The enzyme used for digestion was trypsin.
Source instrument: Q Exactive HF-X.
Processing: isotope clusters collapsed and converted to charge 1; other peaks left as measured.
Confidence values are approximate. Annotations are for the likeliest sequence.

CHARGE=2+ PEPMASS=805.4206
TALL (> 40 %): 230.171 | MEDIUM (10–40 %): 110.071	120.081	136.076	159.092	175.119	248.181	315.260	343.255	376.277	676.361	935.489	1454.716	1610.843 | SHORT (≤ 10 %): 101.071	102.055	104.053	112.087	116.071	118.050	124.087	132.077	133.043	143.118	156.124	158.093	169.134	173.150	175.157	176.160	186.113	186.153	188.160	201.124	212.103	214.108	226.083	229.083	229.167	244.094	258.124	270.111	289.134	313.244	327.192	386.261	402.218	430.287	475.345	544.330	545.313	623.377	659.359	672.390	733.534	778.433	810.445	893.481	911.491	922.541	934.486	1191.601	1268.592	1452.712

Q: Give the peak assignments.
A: {"y1": 175.119, "y5": 676.361, "b1": 343.255, "b2": 430.287, "b3": 544.330, "b4": 672.390, "b6": 934.486, "b8": 1191.601, "y1-NH3": 158.093, "y2-NH3": 289.134, "y3-NH3": 402.218, "a1": 315.260, "immonium Q": 101.071, "immonium M": 104.053, "immonium R-NH3": 112.087, "immonium F": 120.081, "immonium W": 159.092, "intact tag": 230.171}

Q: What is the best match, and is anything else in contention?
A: (tmt)-ISNQFDWALMR
Match confidence: almost certain

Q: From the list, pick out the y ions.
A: y1 and y5.

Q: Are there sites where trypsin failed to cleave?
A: Zero missed sites.

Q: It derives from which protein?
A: Leucine-rich PPR motif-containing protein, mitochondrial (LRPPRC, P42704), residues 79 to 89.